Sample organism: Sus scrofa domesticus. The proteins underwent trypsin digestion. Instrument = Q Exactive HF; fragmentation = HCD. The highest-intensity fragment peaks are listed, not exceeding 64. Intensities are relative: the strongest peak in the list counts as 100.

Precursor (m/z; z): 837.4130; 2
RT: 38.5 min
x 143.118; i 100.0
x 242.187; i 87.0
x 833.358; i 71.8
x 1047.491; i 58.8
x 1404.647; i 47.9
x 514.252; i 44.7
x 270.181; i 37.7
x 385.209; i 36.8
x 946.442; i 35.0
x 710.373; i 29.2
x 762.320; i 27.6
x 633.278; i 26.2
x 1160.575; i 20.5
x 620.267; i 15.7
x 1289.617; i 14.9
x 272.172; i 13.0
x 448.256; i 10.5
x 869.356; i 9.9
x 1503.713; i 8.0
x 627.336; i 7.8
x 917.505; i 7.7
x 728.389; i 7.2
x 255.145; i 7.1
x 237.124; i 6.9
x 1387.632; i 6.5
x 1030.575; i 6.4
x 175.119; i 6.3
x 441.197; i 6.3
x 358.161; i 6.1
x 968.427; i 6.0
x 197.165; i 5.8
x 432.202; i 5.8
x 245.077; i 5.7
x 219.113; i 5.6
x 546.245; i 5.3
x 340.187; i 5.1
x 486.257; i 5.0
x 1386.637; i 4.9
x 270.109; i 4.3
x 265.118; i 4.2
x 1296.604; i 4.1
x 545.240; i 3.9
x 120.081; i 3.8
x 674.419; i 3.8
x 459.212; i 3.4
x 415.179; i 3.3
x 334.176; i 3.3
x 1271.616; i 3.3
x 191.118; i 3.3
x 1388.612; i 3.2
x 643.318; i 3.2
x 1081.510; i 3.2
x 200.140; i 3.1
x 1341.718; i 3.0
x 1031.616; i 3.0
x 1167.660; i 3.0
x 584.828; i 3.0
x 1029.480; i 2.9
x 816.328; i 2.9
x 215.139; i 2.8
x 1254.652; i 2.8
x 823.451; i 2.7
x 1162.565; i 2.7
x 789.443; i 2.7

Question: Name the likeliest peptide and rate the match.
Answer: (+57.02)-IVDELTIAESNC(+57.02)PR
P(correct): 0.85
Lower-ranked matches: anything else - 0.15

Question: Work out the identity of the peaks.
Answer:
143.118  a(1)
175.119  y(1)
215.139  internal LT
242.187  a(2)
245.077  internal DE
255.145  y(2)-NH3
270.181  b(2)
272.172  y(2)
358.161  internal DEL
385.209  b(3)
415.179  y(3)-NH3
432.202  y(3)
459.212  internal DELT
486.257  a(4)
514.252  b(4)
546.245  y(4)
627.336  b(5)
633.278  y(5)
710.373  b(6)-H2O
728.389  b(6)
762.320  y(6)
816.328  y(7)-NH3
823.451  b(7)-H2O
833.358  y(7)
946.442  y(8)
1029.480  y(9)-H2O
1047.491  y(9)
1160.575  y(10)
1271.616  y(11)-H2O
1289.617  y(11)
1386.637  y(12)-H2O
1387.632  y(12)-H2O isotope
1404.647  y(12)
1503.713  y(13)

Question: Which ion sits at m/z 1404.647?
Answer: Ion y(12) is the peak at m/z 1404.647: the last 12 residues (DELTIAESNCPR), charge 1+.

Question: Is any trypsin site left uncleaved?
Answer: Zero missed sites.

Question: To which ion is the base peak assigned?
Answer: Peak at m/z 143.118, assigned a(1): the first residue (I), charge 1+, minus CO.